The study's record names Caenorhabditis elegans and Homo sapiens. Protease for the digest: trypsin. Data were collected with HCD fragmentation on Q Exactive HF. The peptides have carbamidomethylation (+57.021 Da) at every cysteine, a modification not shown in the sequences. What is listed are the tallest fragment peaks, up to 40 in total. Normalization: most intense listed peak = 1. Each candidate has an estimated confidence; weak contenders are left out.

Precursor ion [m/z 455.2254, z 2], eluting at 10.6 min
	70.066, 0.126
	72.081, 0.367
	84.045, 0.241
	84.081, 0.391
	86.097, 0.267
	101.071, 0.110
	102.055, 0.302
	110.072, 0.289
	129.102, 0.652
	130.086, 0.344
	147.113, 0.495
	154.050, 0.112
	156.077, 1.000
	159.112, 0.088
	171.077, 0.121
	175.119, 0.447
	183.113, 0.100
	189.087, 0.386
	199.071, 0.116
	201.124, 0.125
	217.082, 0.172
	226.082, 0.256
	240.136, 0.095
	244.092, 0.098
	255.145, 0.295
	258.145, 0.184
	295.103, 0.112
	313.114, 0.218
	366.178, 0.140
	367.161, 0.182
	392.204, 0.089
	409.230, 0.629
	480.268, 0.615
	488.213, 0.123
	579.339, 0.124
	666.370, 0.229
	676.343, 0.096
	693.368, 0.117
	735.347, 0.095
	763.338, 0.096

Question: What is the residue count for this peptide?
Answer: 7 residues.

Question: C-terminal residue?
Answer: K (lysine).

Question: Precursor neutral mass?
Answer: 908.436 Da, where the mass equals 2 times (m/z − 1.00728).

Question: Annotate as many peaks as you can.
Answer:
mz,ion
147.113,y1
693.368,y5
217.082,b2
488.213,b4
763.338,b6
129.102,y1-H2O
130.086,y1-NH3
258.145,y2-NH3
676.343,y5-NH3
199.071,b2-H2O
189.087,a2
735.347,a6
84.045,imm E-H2O
84.081,imm K-NH3
101.071,imm Q
102.055,imm E

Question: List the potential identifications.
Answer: SEDRFQK (prob. 0.90)

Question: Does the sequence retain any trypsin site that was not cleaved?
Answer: 1; cleavage was missed after R4.

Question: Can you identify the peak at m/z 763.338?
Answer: The peak at m/z 763.338 is b6: the first 6 residues (SEDRFQ), charge 1+.